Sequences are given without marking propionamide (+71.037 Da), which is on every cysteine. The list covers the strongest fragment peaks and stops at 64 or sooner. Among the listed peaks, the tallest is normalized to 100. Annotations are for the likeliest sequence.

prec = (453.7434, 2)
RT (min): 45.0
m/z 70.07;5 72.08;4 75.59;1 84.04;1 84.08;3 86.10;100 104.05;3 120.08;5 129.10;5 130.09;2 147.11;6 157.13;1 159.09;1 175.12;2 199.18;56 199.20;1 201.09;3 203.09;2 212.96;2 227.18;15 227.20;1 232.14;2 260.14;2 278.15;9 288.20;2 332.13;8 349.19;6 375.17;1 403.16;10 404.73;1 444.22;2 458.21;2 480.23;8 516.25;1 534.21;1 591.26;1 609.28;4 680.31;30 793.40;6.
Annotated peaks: 147.11: y1, 278.15: y2, 349.19: y3, 480.23: y4, 609.28: y5, 680.31: y6, 793.40: y7, 227.18: b2, 129.10: y1-H2O, 130.09: y1-NH3, 260.14: y2-H2O, 591.26: y5-H2O, 199.18: a2, 201.09: internal AE, 203.09: internal MA, 332.13: internal AEM, 403.16: internal AEMA, 84.04: Imm-E-H2O, 84.08: Imm-K-NH3, 86.10: Imm-L/I, 104.05: Imm-M
Top hit: LLAEMAMK (confidence 99%)
Modified residues: none; Monoisotopic mass: 905.4714 Da; Share of listed intensity explained: 89%; Backbone bonds with an ion: 7 of 7; Protein match: Medium-chain specific acyl-CoA dehydrogenase, mitochondrial (ACADM, Q3SZB4); Species: Bos taurus; Termini: one end was not made by the enzyme; Order not fixed by the main ion series: none

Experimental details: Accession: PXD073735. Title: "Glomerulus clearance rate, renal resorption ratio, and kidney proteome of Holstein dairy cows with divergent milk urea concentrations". The origin of the sample is Bos taurus. Experimental condition: strain: German Holstein; material: kidney cortex and medulla; medium: total mixed ration, 15% crude protein. Proteolytic enzyme: trypsin. Mass spectrometer used: Q Exactive HF.